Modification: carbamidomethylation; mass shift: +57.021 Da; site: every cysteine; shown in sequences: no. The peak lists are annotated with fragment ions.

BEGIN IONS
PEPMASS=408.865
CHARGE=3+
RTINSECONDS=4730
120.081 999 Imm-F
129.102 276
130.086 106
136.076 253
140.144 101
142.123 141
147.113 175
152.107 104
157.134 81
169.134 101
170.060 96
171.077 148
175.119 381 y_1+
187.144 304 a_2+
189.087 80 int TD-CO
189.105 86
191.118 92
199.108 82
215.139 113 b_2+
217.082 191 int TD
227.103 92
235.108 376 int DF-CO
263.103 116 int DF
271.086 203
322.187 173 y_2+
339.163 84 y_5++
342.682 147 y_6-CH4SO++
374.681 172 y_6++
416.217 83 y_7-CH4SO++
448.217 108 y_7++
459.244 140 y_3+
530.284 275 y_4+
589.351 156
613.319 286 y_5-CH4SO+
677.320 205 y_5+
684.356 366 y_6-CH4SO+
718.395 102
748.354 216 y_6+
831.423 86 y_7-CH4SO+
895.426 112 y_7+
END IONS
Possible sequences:
#1 LTDFAM[+15.9949]AHFR (very high)
Modifications: oxidation on M6
Calculated monoisotopic mass: 1223.5757 Da
Explained intensity: 68%
Backbone bonds with an ion: 8 of 9
Source protein: Interleukin-1 receptor-associated kinase 3 (IRAK3, Q9Y616)
Residues: 309-318
Measured neutral mass: 1223.573 Da
Order taken from the database: L1-T2

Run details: The sample is from Homo sapiens. Cell lysates (1 mg protein) enriched on multiplexed kinase inhibitor beads, eluted, reduced/alkylated, trypsin digested, C18 desalted; 120-min C18 nanoLC gradient, Orbitrap DDA (HCD, 20 dependent scans). Conditions of this sample: strain: MOLM-14; material: cells; genotype: NRAS G12C; extract: multiplexed kinase inhibitor bead enrichment. Digestion: trypsin. The fragmentation method was HCD, and the measurements were made on Q Exactive HF.